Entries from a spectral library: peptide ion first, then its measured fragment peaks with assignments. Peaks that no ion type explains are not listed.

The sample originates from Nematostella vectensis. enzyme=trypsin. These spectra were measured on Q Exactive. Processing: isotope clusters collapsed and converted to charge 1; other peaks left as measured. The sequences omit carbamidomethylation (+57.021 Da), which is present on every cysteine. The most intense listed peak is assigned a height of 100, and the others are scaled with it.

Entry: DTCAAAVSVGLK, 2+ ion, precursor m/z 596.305
mz[84.081] = 29 "immonium K-NH3"
mz[86.097] = 76 "immonium L/I"
mz[88.040] = 8 "a(1)"
mz[129.102] = 44 "y(1)-H2O"
mz[130.086] = 18 "y(1)-NH3"
mz[133.043] = 63 "immonium C(cam)"
mz[147.113] = 38 "y(1)"
mz[189.087] = 40 "a(2)"
mz[199.072] = 10 "b(2)-H2O"
mz[204.080] = 18 "internal CA-CO"
mz[217.082] = 29 "b(2)"
mz[232.075] = 18 "internal CA"
mz[303.112] = 16 "internal CAA"
mz[317.218] = 24 "y(3)"
mz[359.101] = 38 "b(3)-H2O"
mz[377.113] = 18 "b(3)"
mz[416.288] = 14 "y(4)"
mz[448.149] = 9 "b(4)"
mz[503.320] = 44 "y(5)"
mz[519.188] = 9 "b(5)"
mz[602.388] = 37 "y(6)"
mz[673.423] = 60 "y(7)"
mz[744.461] = 100 "y(8)"
mz[815.499] = 71 "y(9)"
mz[957.512] = 10 "y(10)-H2O"
mz[975.529] = 45 "y(10)"
Reliability: 0.99

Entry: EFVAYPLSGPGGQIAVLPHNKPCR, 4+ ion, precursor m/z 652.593
mz[183.149] = 18 "internal PL-CO"
mz[211.144] = 8 "internal PL"
mz[212.103] = 6 "internal GPG"
mz[249.123] = 13 "a(2)"
mz[277.118] = 13 "b(2)"
mz[298.175] = 6 "internal PLS"
mz[340.161] = 7 "internal PGGQ"
mz[358.176] = 35 "b(3)-H2O"
mz[376.186] = 7 "b(3)"
mz[429.213] = 25 "b(4)-H2O"
mz[432.201] = 12 "y(3)"
mz[447.225] = 7 "b(4)"
mz[560.294] = 9 "y(4)"
mz[560.808] = 6 "y(9) 2+"
mz[582.291] = 4 "a(5)"
mz[592.277] = 5 "b(5)-H2O"
mz[610.286] = 19 "b(5)"
mz[674.338] = 13 "y(5)"
mz[707.338] = 8 "b(6)"
mz[716.898] = 5 "y(12) 2+"
mz[811.401] = 14 "y(6)"
mz[908.451] = 100 "y(7)"
mz[951.016] = 5 "y(18) 2+"
mz[1021.534] = 18 "y(8)"
mz[1120.604] = 7 "y(9)"
mz[1191.640] = 57 "y(10)"
mz[1489.794] = 15 "y(13)"
mz[1546.823] = 30 "y(14)"
mz[1643.879] = 87 "y(15)"
mz[1700.896] = 48 "y(16)"
mz[1787.930] = 94 "y(17)"
mz[1980.061] = 19 "y(19)-H2O"
mz[1998.068] = 60 "y(19)"
mz[2161.131] = 13 "y(20)"
Reliability: 0.99

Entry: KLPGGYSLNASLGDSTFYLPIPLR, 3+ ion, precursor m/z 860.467
mz[201.123] = 5 "internal SL"
mz[242.186] = 7 "b(2)"
mz[258.145] = 2 "internal SLG"
mz[283.143] = 3 "internal FY-CO"
mz[311.139] = 2 "internal FY"
mz[368.231] = 5 "y(3)-NH3"
mz[375.167] = 3 "internal PGGY"
mz[385.255] = 29 "y(3)"
mz[462.196] = 2 "internal PGGYS"
mz[501.269] = 2 "b(10) 2+"
mz[592.324] = 3 "b(12)-H2O 2+"
mz[595.393] = 100 "y(5)"
mz[687.358] = 4 "b(14) 2+"
mz[703.367] = 3 "b(7)"
mz[708.475] = 31 "y(6)"
mz[845.919] = 3 "b(17)-H2O 2+"
mz[871.540] = 47 "y(7)"
mz[930.500] = 4 "b(9)"
mz[1001.538] = 7 "b(10)"
mz[1018.610] = 29 "y(8)"
mz[1070.566] = 5 "b(11)-H2O"
mz[1071.543] = 3 "b(11)-NH3"
mz[1088.570] = 13 "b(11)"
mz[1119.664] = 6 "y(9)"
mz[1201.644] = 7 "b(12)"
mz[1206.687] = 10 "y(10)"
mz[1321.713] = 4 "y(11)"
mz[1373.706] = 6 "b(14)"
mz[1378.738] = 19 "y(12)"
mz[1543.774] = 7 "b(16)-H2O"
mz[1708.834] = 4 "b(17)"
Reliability: 0.99

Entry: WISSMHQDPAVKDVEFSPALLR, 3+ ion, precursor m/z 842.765
mz[175.119] = 22 "y(1)"
mz[201.123] = 10 "internal IS"
mz[268.166] = 9 "internal PAV"
mz[272.176] = 63 "a(2)"
mz[300.170] = 11 "b(2)"
mz[344.145] = 12 "internal DVE"
mz[381.151] = 11 "internal HQD"
mz[569.377] = 27 "y(5)"
mz[656.418] = 27 "y(6)"
mz[786.440] = 13 "y(7)-NH3"
mz[803.477] = 62 "y(7)"
mz[914.523] = 17 "y(8)-H2O"
mz[932.523] = 71 "y(8)"
mz[961.503] = 26 "y(17) 2+"
mz[985.414] = 59 "b(8)"
mz[1031.587] = 44 "y(9)"
mz[1070.534] = 14 "y(19) 2+"
mz[1128.599] = 8 "y(10)-H2O"
mz[1146.616] = 81 "y(10)"
mz[1153.512] = 19 "b(10)"
mz[1252.569] = 25 "b(11)"
mz[1274.713] = 43 "y(11)"
mz[1495.704] = 22 "b(13)"
mz[1541.867] = 91 "y(14)"
mz[2227.112] = 100 "y(20)"
Reliability: 0.99